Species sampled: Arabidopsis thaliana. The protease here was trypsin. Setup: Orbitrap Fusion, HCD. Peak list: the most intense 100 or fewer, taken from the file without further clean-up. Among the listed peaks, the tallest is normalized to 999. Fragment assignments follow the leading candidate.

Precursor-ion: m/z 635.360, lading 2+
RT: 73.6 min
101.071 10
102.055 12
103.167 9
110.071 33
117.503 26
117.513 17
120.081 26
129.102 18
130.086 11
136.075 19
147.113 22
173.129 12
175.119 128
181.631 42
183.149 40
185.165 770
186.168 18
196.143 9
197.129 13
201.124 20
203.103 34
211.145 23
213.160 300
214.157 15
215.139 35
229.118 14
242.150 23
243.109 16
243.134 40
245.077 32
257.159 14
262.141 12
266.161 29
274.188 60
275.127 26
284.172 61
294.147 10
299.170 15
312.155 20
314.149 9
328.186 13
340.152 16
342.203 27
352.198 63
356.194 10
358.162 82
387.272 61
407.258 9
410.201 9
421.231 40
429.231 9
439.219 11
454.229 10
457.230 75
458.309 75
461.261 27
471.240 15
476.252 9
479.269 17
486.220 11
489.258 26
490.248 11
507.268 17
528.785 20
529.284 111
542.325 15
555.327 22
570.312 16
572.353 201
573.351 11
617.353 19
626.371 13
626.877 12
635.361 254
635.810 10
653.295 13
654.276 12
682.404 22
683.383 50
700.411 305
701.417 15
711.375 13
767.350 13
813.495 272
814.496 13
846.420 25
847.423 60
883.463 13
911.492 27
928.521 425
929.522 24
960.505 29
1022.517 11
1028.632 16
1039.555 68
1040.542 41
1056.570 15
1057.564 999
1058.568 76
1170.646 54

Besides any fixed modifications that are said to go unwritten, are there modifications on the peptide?
The answer is no.

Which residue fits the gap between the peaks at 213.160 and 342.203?
Taking the difference yields 129.043, in agreement with glutamate (E), residue mass 129.043.

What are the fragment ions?
y(1) = 175.119, y(2) = 274.188, y(3) = 387.272, y(4) = 458.309, y(5) = 572.353, y(6) = 700.411, y(7) = 813.495, y(8) = 928.521, y(9) = 1057.564, y(9)^2+ = 529.284, y(10) = 1170.646, b(2) = 213.160, b(3) = 342.203, b(4) = 457.230, b(5) = 570.312, y(2)-17 = 257.159, y(5)-17 = 555.327, y(6)-17 = 683.383, y(8)-17 = 911.492, y(9)-18 = 1039.555, y(9)-17 = 1040.542, b(4)-18 = 439.219, a(2) = 185.165, precursor^2+ = 635.361, int. DL-28 = 201.124, int. LQ-28 = 214.157, int. IE-28 = 215.139, int. DL = 229.118, int. LQ = 242.150, int. QN = 243.109, int. IE = 243.134, int. ED = 245.077, int. NAL = 299.170, int. IED-18 = 340.152, int. LQN = 356.194, int. IED = 358.162, int. EDLQ = 486.220, immonium Q = 101.071, immonium E = 102.055, a(2) M+1 = 186.168, y(5) M+1 = 573.351, y(6) M+1 = 701.417, y(7) M+1 = 814.496, y(8) M+1 = 929.522, y(9) M+1 = 1058.568

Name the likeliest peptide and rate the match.
VIEDLQNALVR - confident, 99%

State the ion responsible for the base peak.
The ion at m/z 1057.564 is y(9), corresponding to the last 9 residues (EDLQNALVR), charge 1+.